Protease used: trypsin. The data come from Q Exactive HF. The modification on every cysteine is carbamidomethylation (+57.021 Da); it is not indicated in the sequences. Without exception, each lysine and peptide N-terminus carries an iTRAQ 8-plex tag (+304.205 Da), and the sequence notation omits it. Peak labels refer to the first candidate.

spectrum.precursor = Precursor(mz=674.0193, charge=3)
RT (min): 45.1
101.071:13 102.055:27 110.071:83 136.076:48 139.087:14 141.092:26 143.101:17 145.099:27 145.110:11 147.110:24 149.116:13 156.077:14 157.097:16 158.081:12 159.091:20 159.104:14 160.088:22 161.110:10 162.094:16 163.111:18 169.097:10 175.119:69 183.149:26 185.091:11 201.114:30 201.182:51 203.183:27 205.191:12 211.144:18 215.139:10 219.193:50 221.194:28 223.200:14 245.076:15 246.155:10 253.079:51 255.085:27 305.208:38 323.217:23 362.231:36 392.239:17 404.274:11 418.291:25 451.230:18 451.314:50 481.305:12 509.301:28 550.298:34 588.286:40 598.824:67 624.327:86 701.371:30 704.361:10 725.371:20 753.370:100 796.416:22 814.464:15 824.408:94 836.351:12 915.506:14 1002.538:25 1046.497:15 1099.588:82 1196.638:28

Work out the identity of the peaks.
mz,ion
175.119,y1 +R
451.230,y3 +FE
588.286,y4 +H
701.371,y5 +L
814.464,y6 +L
915.506,y7 +T
1002.538,y8 +S
1099.588,y9 +P
550.298,y9(2+)
1196.638,y10 +P
598.824,y10(2+)
362.231,b1 +G
509.301,b2 +F
624.327,b3 +D
753.370,b4 +E
824.408,b5 +A
481.305,a2
796.416,a5
157.097,internal PS-CO
169.097,internal AP
185.091,internal PS
215.139,internal TL
245.076,internal DE
102.055,imm(E)
110.071,imm(H)

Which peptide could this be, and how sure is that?
GFDEAPPSTLLHFER
Probability: 99%

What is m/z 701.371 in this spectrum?
m/z 701.371 is due to y5, that is, the last 5 residues (LHFER), charge 1+.

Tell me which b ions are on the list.
b1, b2, b3, b4 and b5.

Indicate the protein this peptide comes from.
Calcium-activated chloride channel regulator-1-like protein (A0A7U3TPT3), residues 850 to 864 (shared; other genes: 1).

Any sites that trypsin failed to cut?
No.